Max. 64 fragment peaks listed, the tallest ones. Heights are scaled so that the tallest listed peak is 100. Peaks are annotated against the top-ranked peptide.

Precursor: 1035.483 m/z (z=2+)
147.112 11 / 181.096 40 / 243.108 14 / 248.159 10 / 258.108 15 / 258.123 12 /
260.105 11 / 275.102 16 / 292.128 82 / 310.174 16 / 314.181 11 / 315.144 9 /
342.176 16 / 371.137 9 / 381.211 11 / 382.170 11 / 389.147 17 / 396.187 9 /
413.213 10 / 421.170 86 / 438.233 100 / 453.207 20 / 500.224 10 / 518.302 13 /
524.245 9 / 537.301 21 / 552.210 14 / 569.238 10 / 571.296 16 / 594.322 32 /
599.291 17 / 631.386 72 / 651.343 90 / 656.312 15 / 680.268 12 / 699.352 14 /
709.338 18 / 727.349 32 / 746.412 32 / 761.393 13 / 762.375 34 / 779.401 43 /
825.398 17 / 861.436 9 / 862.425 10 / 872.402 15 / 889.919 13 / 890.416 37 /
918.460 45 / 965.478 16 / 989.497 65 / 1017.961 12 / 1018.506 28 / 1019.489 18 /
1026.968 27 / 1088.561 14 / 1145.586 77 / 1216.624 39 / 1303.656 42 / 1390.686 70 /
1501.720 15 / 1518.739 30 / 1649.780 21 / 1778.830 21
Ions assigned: y1+ 147.11 | y2+ 248.16 | y4+ 518.30 | y5+ 631.39 | y6+ 746.41 | y7+ 861.44 | y8+ 918.46 | y9+ 989.50 | y10+ 1088.56 | y11+ 1145.59 | y12+ 1216.62 | y13+ 1303.66 | y14+ 1390.69 | y15+ 1518.74 | y16+ 1649.78 | y16++ 825.40 | y17+ 1778.83 | y17++ 889.92 | b2+ 292.13 | b3+ 421.17 | b4+ 552.21 | b5+ 680.27 | y15-NH3+ 1501.72 | b2-NH3+ 275.10 | parent-NH3++ 1026.97 | internal-QE 258.11 | internal-MQ 260.11 | internal-QEM-H2O 371.14 | internal-QEM 389.15
Proposed peptide: YQEMQSSAGVAGDDLRNTK
P(correct): 99%
Mods: none; Theoretical neutral mass: 2068.9484 Da; Intensity explained: 53%; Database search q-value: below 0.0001; Protein match: Keratin 5 (LOC115584555, A0A671UA90); Residues the ladder does not order: Y1-Q2, R16-N17

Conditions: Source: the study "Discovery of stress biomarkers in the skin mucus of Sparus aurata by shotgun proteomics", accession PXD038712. The specimen is from Sparus aurata. Conditions of this sample: material: skin mucus; treatment: hypoxia. The peptides result from digestion with trypsin. MS instrument: Q Exactive.